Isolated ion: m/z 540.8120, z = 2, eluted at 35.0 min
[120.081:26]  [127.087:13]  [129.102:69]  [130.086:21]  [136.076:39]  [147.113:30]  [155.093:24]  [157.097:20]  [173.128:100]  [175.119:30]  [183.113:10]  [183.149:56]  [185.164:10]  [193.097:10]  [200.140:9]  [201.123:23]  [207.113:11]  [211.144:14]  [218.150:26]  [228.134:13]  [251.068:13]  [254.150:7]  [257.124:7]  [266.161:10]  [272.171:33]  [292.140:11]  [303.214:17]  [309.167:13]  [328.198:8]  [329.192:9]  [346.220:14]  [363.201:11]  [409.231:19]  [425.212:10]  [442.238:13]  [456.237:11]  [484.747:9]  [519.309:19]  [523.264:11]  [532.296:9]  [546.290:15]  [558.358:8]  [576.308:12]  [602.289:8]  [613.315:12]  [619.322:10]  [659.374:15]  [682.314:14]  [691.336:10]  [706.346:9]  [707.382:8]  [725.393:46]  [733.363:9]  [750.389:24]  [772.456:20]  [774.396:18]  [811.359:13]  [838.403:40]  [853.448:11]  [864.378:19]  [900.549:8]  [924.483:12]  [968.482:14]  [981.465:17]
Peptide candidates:
* HK[Carbamyl]VDLNLAK (favoured, 70%)
* [Carbamyl]-HKVDLNLAK (outside chance, 20%)
Too few site-determining ions to place the modification firmly.
From protein: 3-methyl-2-oxobutanoate dehydrogenase (2-methylpropanoyl-transferring) (GCM10007049_32860, A0A918QAA8) | Residues: 10-18 | Organism: Echinicola pacifica
Annotation, taking the likeliest candidate:
[120.081:26](n/a)  [127.087:13](n/a)  [129.102:69](y1-H2O)  [130.086:21](y1-NH3)  [136.076:39](n/a)  [147.113:30](y1)  [155.093:24](n/a)  [157.097:20](n/a)  [173.128:100](n/a)  [175.119:30](n/a)  [183.113:10](n/a)  [183.149:56](n/a)  [185.164:10](n/a)  [193.097:10](n/a)  [200.140:9](y2-H2O)  [201.123:23](y2-NH3)  [207.113:11](n/a)  [211.144:14](n/a)  [218.150:26](y2)  [228.134:13](n/a)  [251.068:13](n/a)  [254.150:7](n/a)  [257.124:7](n/a)  [266.161:10](n/a)  [272.171:33](n/a)  [292.140:11](b2-NH3)  [303.214:17](n/a)  [309.167:13](b2)  [328.198:8](n/a)  [329.192:9](n/a)  [346.220:14](n/a)  [363.201:11](n/a)  [409.231:19](n/a)  [425.212:10](n/a)  [442.238:13](n/a)  [456.237:11](n/a)  [484.747:9](n/a)  [519.309:19](n/a)  [523.264:11](b4)  [532.296:9](precursor-NH3 2+)  [546.290:15](n/a)  [558.358:8](y5)  [576.308:12](n/a)  [602.289:8](n/a)  [613.315:12](n/a)  [619.322:10](b5-NH3)  [659.374:15](n/a)  [682.314:14](n/a)  [691.336:10](n/a)  [706.346:9](n/a)  [707.382:8](n/a)  [725.393:46](n/a)  [733.363:9](b6-NH3)  [750.389:24](b6)  [772.456:20](y7)  [774.396:18](n/a)  [811.359:13](n/a)  [838.403:40](n/a)  [853.448:11](n/a)  [864.378:19](n/a)  [900.549:8](n/a)  [924.483:12](n/a)  [968.482:14](n/a)  [981.465:17](n/a)

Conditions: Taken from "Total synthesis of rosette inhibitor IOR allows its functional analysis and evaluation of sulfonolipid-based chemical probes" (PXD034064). The study examines the function and protein binding partners of the bacterial sulfonolipid IOR-1A, an inhibitor of rosette formation in the choanoflagellate Salpingoeca rosetta. Synthetic photoaffinity IOR probes were applied to live cells or lysates of S. rosetta and of the bacteria Algoriphagus machipongonensis and Echinicola pacifica. After UV crosslinking, probe-bound proteins were enriched and identified by chemical proteomics. Proteins were cut into peptides with trypsin.